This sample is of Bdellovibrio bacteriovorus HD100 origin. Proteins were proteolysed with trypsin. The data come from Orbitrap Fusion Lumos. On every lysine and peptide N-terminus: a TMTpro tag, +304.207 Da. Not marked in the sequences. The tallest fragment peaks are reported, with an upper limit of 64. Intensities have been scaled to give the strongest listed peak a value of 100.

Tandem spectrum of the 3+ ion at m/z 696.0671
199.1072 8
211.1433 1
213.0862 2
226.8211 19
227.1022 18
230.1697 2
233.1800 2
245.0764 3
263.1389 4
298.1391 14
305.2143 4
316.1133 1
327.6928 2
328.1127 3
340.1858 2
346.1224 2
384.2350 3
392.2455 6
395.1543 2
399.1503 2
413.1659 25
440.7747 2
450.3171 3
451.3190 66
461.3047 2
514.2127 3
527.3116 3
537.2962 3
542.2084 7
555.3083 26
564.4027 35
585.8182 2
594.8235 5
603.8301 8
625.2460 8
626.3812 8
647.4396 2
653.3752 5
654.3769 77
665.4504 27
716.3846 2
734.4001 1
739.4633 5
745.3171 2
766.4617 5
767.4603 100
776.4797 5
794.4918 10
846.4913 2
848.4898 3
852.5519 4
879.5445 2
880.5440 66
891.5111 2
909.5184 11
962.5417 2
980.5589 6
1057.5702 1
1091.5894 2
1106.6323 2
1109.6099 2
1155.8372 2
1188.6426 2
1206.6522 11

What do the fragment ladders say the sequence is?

From precursor m/z 696.0671 and charge 3+, the neutral mass comes to 2085.179 Da.

The y ladder begins at 19.018 (water plus a proton) and is read from the C-terminus:
y1 451.3190: +432.3012 = K(+304.21)
y2 564.4027: +113.0837 = L/I
y3 665.4504: +101.0477 = T
y4 794.4918: +129.0414 = E
y5 909.5184: +115.0266 = D
y6 980.5589: +71.0405 = A
y8 1206.6522: +226.0933 = a gap that could be E + P
From the last y ion to the whole peptide (MH+): 879.53 = an unread stretch

b series (read from the N-terminus; start 1.007, a proton):
b1 392.2455: +391.2382 = S with the terminal +304.21
b2 555.3083: +163.0628 = Y
b3 654.3769: +99.0686 = V
b4 767.4603: +113.0834 = L/I
b5 880.5440: +113.0837 = L/I
b7 1106.6323: +226.0883 = a gap that could be E + P

Putting the steps together: SYVLL[226.0883]ADETLK. This is not a full sequence. Any L could be I.

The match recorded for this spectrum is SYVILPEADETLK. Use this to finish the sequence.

- PE: calculated 226.095, observed 226.0883
Whole peptide: calculated 2085.185 Da, measured 2085.179.

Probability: 0.99
Fragment matches: 767.46 b4+ | 654.38 b3+ | 880.54 b5+ | 451.32 y1+ | 564.40 y2+ | 665.45 y3+ | 555.31 b2+ | 413.17 PEAD internal | 227.10 PE internal | 298.14 PEA internal | 1206.65 y8+ | 909.52 y5+ | 794.49 y4+ | 626.38 a3+ | 603.83 y8++ | 199.11 PE-CO internal | 542.21 PEADE internal | 392.25 b1+ | 980.56 y6+ | 776.48 y4-H2O+ | 739.46 a4+ | 594.82 y8-H2O++ | 263.14 YV internal | 852.55 a5+ | 305.21 tag ion | 245.08 DE internal | 537.30 b2-H2O+ | 527.31 a2+ | 328.11 DET-H2O internal | 962.54 y6-H2O+ | 891.51 y5-H2O+ | 647.44 y3-H2O+ | 1188.64 y8-H2O+ | 340.19 LPE internal | 1106.63 b7+ | 346.12 DET internal | 1091.59 y7-H2O+ | 211.14 LP internal | 316.11 EAD internal